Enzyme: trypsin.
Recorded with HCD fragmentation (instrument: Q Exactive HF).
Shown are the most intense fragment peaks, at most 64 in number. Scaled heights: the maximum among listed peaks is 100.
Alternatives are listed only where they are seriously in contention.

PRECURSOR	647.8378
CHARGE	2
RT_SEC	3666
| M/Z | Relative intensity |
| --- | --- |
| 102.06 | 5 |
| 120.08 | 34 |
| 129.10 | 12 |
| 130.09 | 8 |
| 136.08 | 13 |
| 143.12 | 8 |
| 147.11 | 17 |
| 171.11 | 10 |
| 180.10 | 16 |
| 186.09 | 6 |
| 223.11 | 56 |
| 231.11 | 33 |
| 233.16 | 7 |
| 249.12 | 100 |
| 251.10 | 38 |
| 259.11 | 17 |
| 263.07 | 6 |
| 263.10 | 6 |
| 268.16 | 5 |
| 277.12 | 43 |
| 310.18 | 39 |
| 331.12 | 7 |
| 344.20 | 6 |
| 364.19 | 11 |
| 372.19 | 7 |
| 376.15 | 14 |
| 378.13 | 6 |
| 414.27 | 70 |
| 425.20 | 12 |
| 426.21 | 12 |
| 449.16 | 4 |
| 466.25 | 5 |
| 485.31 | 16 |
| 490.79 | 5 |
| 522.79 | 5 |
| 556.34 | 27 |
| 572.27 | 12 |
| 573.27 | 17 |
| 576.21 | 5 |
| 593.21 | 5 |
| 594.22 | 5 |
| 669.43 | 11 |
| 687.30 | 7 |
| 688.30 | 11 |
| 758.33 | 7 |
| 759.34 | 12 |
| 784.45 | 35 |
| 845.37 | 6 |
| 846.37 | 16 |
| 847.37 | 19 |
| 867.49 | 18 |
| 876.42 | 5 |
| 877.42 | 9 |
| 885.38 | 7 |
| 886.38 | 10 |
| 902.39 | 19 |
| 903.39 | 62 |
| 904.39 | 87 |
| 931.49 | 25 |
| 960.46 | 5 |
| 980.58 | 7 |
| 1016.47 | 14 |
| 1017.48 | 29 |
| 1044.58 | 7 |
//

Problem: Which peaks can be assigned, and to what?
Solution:
mz,ion
147.11,y1
414.27,y4
485.31,y5
556.34,y6
669.43,y7
784.45,y8
931.49,y9
466.25,y9++
1044.58,y10
522.79,y10++
251.10,b2
364.19,b3
129.10,y1-H2O
130.09,y1-NH3
867.49,y9-CH4SO
980.58,y10-CH4SO
490.79,y10-CH4SO++
1017.48,b10-H2O
223.11,a2
268.16,int(PGL)
376.15,int(IM(ox)D)
136.08,Imm-Y

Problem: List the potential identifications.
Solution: SYIM(ox)DIAAPGLK, probability 99%
Probable second peptide in the scan: EFIGSADFDYK (2+), giving b2 277.12, y2 310.18, y3 425.20, y4 572.27, y5 687.30, y7 845.37, y8 902.39